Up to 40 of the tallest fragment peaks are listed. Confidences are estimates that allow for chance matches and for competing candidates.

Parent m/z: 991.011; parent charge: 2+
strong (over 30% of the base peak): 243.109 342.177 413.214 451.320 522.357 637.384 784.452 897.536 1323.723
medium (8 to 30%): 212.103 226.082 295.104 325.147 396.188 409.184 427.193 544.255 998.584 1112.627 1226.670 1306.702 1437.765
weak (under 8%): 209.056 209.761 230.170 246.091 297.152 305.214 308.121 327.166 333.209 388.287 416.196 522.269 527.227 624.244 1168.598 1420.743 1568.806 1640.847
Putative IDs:
* NQVAMNPNNTIFDAK(tmtpro), probability 0.99
PTMs: a TMTpro tag on K15
Matched intensity: 90%
Cleavages seen: 13 of 14
Observed mass: 1980.007 Da
Order taken from the database: N1-Q2
Matched peaks: int(NP) at 212.103, b2-NH3 at 226.082, b2 at 243.109, int(MN) at 246.091, tag ion at 305.214, b3-NH3 at 325.147, b3 at 342.177, b4-NH3 at 396.188, b4 at 413.214, int(VAMN) at 416.196, int(PNNT) at 427.193, y1 at 451.320, y2 at 522.357, b5-NH3 at 527.227, b5 at 544.255, y3 at 637.384, y4 at 784.452, y5 at 897.536, y6 at 998.584, y7 at 1112.627, y8 at 1226.670, y9-NH3 at 1306.702, y9 at 1323.723, y10-NH3 at 1420.743, y10 at 1437.765, y11 at 1568.806

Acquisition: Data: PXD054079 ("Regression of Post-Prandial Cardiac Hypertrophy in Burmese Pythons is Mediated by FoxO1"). Taxonomy: Python bivittatus. Experimental condition: material: heart ventricle tissue; mixed: pooled feeding timepoints (TMT multiplex). The digest was prepared with trypsin. Measured on Q Exactive HF-X. The software merged each recognised isotope cluster into one peak at charge 1.